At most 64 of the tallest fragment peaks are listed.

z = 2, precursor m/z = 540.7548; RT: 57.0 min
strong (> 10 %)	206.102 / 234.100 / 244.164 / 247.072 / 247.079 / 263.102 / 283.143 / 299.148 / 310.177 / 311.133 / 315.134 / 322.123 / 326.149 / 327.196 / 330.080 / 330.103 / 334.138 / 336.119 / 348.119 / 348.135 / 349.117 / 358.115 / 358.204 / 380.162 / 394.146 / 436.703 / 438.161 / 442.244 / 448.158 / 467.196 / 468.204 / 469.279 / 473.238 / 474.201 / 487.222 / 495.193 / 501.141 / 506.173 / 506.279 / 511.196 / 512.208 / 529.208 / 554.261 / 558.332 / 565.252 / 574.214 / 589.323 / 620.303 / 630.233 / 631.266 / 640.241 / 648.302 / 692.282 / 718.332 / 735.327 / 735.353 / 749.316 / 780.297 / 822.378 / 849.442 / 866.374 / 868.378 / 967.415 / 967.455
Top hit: LTMDFYYK, probability 50%; or ITMDFYYK, probability 50%
Leucine and isoleucine cannot be told apart here.
Precursor neutral mass: 1079.495 Da
Peak identities (best match): 310.18: y2, 473.24: y3, 620.30: y4, 735.33: y5, 866.37: y6, 967.42: y7

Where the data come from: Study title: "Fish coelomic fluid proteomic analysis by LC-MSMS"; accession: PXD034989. Enzyme used for proteolysis: trypsin. Spectrometer: timsTOF Pro.